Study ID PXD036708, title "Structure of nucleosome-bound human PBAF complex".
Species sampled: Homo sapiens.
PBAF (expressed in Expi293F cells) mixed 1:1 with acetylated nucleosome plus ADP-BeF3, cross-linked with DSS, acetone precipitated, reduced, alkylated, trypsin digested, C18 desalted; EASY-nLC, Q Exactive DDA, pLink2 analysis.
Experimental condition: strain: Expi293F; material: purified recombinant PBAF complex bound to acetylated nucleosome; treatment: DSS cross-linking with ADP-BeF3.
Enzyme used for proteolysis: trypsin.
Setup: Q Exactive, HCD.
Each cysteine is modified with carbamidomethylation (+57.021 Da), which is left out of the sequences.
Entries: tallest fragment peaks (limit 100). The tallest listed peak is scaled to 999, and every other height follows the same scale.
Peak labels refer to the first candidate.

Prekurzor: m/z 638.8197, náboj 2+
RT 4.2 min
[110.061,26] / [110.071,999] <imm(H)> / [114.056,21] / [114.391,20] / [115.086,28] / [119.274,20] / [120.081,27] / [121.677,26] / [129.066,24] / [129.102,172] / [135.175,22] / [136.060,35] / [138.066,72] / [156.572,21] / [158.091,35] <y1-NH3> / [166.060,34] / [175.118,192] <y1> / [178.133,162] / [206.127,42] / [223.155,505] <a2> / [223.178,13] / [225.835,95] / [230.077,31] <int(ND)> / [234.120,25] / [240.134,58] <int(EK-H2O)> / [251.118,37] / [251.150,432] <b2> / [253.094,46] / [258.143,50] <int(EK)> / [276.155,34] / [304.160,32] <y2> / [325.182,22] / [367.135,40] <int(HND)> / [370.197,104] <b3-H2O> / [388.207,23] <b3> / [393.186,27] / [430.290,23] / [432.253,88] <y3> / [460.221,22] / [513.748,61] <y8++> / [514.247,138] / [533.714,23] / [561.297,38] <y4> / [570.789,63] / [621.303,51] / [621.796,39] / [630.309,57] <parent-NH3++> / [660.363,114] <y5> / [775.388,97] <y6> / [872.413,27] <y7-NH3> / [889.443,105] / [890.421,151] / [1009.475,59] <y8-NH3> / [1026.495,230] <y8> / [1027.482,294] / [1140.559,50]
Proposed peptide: HLHNDVEKER, confident
Elemental formula: C53H85N19O18 | Share of listed intensity explained: 62% | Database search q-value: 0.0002 | Protein's organism: Homo sapiens